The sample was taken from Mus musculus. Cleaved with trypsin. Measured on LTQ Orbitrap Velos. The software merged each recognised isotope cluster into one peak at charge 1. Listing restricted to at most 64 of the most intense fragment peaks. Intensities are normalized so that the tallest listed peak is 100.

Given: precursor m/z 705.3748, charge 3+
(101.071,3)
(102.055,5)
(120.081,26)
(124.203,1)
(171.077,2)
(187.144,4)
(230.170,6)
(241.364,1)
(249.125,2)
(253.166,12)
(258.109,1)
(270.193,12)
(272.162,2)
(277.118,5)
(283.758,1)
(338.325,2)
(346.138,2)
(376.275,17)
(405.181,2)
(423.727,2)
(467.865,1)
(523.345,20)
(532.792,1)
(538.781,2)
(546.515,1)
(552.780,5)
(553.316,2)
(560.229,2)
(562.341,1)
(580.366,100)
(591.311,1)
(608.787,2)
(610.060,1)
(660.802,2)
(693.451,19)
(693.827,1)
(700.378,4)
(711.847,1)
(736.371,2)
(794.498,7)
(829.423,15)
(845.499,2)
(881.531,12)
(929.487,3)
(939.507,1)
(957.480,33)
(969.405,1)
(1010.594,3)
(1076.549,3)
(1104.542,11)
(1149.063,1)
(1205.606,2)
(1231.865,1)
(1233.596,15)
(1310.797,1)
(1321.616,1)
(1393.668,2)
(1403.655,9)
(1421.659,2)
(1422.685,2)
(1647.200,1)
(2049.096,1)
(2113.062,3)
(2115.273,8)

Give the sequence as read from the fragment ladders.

From precursor m/z 705.3748 and charge 3+, the neutral mass comes to 2113.103 Da.

Beginning at water plus a proton (19.018), read the y ions from the C-terminus:
y1 376.275: +357.257 = K(+229.16)
y2 523.345: +147.070 = F
y3 580.366: +57.021 = G
y4 693.451: +113.085 = L/I
y5 794.498: +101.047 = T
y6 881.531: +87.033 = S
Intact peptide (MH+) less the final y ion: 1232.58 = a stretch that the mass alone does not identify

b ladder as read from the N-terminus, with a proton (1.007) as the base:
b2 270.193: +269.186 = possibly L/I + R (order not shown)
b? 700.378: +430.185 = a stretch that the mass alone does not identify
b? 829.423: +129.045 = E
b? 957.480: +128.057 = Q
b? 1104.542: +147.062 = F
b? 1233.596: +129.054 = E
b? 1421.659: +188.063 = possibly G + M, or S + T (order not shown)

So far the sequence reads <gap 269.186><gap 430.185>EQFESTLGFK(tmt), with masses in place of the unread parts. Any L could be I.

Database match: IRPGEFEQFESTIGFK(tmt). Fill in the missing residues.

269.186 = IR (calculated 269.185)
430.185 = PGEF (calculated 430.185)
Peptide mass: 2113.105 Da (calculated).

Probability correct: 99%
What each peak is: 101.071 = immonium Q; 102.055 = immonium E; 120.081 = immonium F; 230.170 = cleaved tag; 249.125 = internal EF-CO; 253.166 = b2-NH3; 258.109 = internal EQ; 270.193 = b2; 272.162 = internal TIG; 277.118 = internal EF; 376.275 = y1; 523.345 = y2; 552.780 = b9++; 580.366 = y3; 608.787 = b10-NH3++; 693.451 = y4; 700.378 = b6; 794.498 = y5; 829.423 = b7; 881.531 = y6; 929.487 = a8; 957.480 = b8; 1076.549 = a9; 1104.542 = b9; 1233.596 = b10; 1393.668 = a12; 1403.655 = b12-H2O; 1421.659 = b12